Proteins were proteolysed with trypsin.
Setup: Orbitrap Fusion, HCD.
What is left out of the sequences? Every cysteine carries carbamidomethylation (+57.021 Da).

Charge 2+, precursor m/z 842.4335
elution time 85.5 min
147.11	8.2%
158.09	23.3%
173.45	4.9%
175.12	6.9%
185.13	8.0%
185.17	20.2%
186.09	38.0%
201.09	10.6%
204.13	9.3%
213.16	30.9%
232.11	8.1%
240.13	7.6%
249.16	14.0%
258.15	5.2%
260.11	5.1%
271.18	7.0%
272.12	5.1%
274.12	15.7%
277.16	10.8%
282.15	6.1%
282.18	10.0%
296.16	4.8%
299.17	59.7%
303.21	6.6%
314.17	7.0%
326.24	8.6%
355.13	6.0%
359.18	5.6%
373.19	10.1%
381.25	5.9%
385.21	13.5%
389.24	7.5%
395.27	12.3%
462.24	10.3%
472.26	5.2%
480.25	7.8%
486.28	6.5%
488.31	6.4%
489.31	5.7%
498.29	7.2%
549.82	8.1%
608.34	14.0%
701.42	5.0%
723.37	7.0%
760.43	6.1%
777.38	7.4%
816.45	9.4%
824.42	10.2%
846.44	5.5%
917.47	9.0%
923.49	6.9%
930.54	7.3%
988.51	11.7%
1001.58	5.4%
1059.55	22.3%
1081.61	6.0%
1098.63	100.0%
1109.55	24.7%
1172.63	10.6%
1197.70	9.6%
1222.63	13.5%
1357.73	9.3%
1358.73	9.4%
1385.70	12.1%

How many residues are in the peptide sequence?
Its length is 15 residues.

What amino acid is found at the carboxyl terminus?
Residue: lysine (K).

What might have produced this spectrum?
NAIYLGEVTDKFEGK (secure)

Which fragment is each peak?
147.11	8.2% y1
158.09	23.3% a2
173.45	4.9% ?
175.12	6.9% ?
185.13	8.0% ?
185.17	20.2% ?
186.09	38.0% b2
201.09	10.6% ?
204.13	9.3% y2
213.16	30.9% ?
232.11	8.1% ?
240.13	7.6% ?
249.16	14.0% ?
258.15	5.2% ?
260.11	5.1% ?
271.18	7.0% a3
272.12	5.1% ?
274.12	15.7% ?
277.16	10.8% ?
282.15	6.1% b3-NH3
282.18	10.0% ?
296.16	4.8% ?
299.17	59.7% b3
303.21	6.6% ?
314.17	7.0% ?
326.24	8.6% ?
355.13	6.0% ?
359.18	5.6% ?
373.19	10.1% ?
381.25	5.9% ?
385.21	13.5% ?
389.24	7.5% ?
395.27	12.3% ?
462.24	10.3% b4
472.26	5.2% ?
480.25	7.8% y4
486.28	6.5% ?
488.31	6.4% ?
489.31	5.7% ?
498.29	7.2% ?
549.82	8.1% ?
608.34	14.0% y5
701.42	5.0% ?
723.37	7.0% y6
760.43	6.1% ?
777.38	7.4% ?
816.45	9.4% ?
824.42	10.2% y7
846.44	5.5% ?
917.47	9.0% ?
923.49	6.9% y8
930.54	7.3% ?
988.51	11.7% ?
1001.58	5.4% ?
1059.55	22.3% ?
1081.61	6.0% ?
1098.63	100.0% ?
1109.55	24.7% y10
1172.63	10.6% ?
1197.70	9.6% ?
1222.63	13.5% y11
1357.73	9.3% ?
1358.73	9.4% ?
1385.70	12.1% y12
Likely interfering peptide: VIICVPAGITQVEKR, charge 2, m/z 841.99; its peaks: y1 175.12, b2 213.16, y2 303.21, b3 326.24, b4 486.28, y6 760.43, y8 930.54, y9 1001.58, y10 1098.63, y11 1197.70, y12 1357.73